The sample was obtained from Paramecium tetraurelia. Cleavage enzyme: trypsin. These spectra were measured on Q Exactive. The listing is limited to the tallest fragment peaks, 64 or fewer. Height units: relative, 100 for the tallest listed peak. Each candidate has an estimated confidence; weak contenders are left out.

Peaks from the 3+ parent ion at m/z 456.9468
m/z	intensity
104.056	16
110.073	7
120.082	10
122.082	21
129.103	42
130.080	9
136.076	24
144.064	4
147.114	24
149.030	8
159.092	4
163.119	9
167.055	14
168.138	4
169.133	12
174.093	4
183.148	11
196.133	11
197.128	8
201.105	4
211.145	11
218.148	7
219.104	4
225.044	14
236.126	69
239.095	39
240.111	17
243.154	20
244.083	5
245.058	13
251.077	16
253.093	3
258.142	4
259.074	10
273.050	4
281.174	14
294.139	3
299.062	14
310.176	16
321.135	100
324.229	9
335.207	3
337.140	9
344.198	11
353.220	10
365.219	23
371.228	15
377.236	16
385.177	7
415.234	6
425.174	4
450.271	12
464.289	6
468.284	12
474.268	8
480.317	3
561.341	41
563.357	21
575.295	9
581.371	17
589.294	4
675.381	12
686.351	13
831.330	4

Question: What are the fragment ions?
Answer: 147.114 is y1+ | 218.148 is y2+ | 365.219 is y3+ | 464.289 is y4+ | 561.341 is y5+ | 281.174 is y5++ | 675.381 is y6+ | 258.142 is b2+ | 371.228 is b3+ | 468.284 is b4+ | 581.371 is b5+ | 129.103 is y1-H2O+ | 353.220 is b3-H2O+ | 450.271 is b4-H2O+ | 563.357 is b5-H2O+ | 324.229 is int(IPI) | 344.198 is int(PVF) | 415.234 is int(PVFA) | 120.082 is Imm-F

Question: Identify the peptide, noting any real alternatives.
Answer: {"EKIPILNPVFAK": 0.99}

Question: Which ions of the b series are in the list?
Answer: b2, b3, b4 and b5.